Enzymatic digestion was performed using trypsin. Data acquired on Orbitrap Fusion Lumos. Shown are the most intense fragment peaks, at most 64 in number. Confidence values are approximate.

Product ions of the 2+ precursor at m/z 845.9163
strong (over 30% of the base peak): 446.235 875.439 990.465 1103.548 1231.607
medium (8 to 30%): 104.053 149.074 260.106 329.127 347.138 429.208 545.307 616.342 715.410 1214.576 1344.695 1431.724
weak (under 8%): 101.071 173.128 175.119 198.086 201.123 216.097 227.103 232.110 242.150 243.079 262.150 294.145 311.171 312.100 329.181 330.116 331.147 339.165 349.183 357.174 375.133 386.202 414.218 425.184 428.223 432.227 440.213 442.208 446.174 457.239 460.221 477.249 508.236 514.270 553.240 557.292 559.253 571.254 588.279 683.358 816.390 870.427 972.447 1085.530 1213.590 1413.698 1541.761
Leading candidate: MQSLQLDC(cam)VAVPSSR
P(correct): 0.99
Other contenders: n/a
Molecular formula: C69H119N21O24S2
Error: +0.1 ppm
Intensity explained: 91%
Bonds covered: 13 of 14
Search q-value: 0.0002
Precursor neutral mass: 1689.818 Da
Peak annotations:
175.12,y1+ +R
262.15,y2+ +S
349.18,y3+ +S
446.24,y4+ +P
545.31,y5+ +V
616.34,y6+ +A
715.41,y7+ +V
875.44,y8+ +C(cam)
990.47,y9+ +D
1103.55,y10+ +L
1231.61,y11+ +Q
1344.70,y12+ +L
1431.72,y13+ +S
260.11,b2+ +MQ
347.14,b3+ +S
460.22,b4+ +L
588.28,b5+ +Q
816.39,b7+ +LD
428.22,y4-H2O+
429.21,y4-NH3+
972.45,y9-H2O+
1085.53,y10-H2O+
1213.59,y11-H2O+
1214.58,y11-NH3+
1541.76,y14-H2O+
243.08,b2-NH3+
329.13,b3-H2O+
442.21,b4-H2O+
571.25,b5-NH3+
683.36,b6-H2O+
232.11,a2+
432.23,a4+
173.13,int(SL-CO)
198.09,int(QS-H2O)
201.12,int(SL)
216.10,int(QS)
242.15,int(LQ)
311.17,int(QSL-H2O)
329.18,int(QSL)
357.17,int(QLD)
375.13,int(DC(cam)V)
457.24,int(QSLQ)
101.07,Q immonium
104.05,M immonium